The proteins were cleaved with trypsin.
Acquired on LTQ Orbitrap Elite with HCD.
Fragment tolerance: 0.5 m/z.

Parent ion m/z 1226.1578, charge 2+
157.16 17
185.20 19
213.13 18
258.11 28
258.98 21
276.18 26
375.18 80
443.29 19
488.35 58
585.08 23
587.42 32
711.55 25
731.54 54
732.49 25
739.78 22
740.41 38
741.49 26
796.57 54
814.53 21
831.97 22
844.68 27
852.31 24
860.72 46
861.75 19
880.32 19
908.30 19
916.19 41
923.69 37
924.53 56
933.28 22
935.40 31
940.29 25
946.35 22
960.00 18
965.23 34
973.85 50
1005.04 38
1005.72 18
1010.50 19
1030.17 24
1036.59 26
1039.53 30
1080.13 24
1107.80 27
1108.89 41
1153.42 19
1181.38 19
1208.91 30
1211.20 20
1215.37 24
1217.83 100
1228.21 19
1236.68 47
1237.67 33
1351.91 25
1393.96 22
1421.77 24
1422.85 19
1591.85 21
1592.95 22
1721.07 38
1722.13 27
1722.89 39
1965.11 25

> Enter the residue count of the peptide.
Number of residues: 23.

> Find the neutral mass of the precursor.
2450.301 Da [(m/z − 1.00728) × 2].

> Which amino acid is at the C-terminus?
Lysine, i.e. K.

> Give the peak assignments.
276.18 = y2 | 375.18 = y3 | 488.35 = y4 | 587.42 = y5 | 731.54 = y7 | 860.72 = y8 | 973.85 = y9 | 1005.04 = y19++ | 185.20 = b2 | 443.29 = b4 | 923.69 = b8 | 1036.59 = b9 | 1107.80 = b10 | 1236.68 = b11 | 1421.77 = b13 | 711.55 = b13++ | 1591.85 = b15 | 796.57 = b15++ | 1721.07 = b16 | 933.28 = b18++ | 1039.53 = b20++ | 1153.42 = b22++ | 157.16 = a2 | 1393.96 = a13 | 732.49 = y7 isotope | 861.75 = y8 isotope | 1237.67 = b11 isotope | 1422.85 = b13 isotope | 1592.95 = b15 isotope | 1722.13 = b16 isotope

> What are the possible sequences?
- ALEEPVRQIAENAGLEGSVIVEK [high, 99%]

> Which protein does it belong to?
Chaperonin GroEL (groEL, B8I5W0, Ruminiclostridium cellulolyticum), residues 445 to 467.

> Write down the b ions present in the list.
b2, b4, b8, b9, b10, b11, b13, b15, b16, b18, b20 and b22.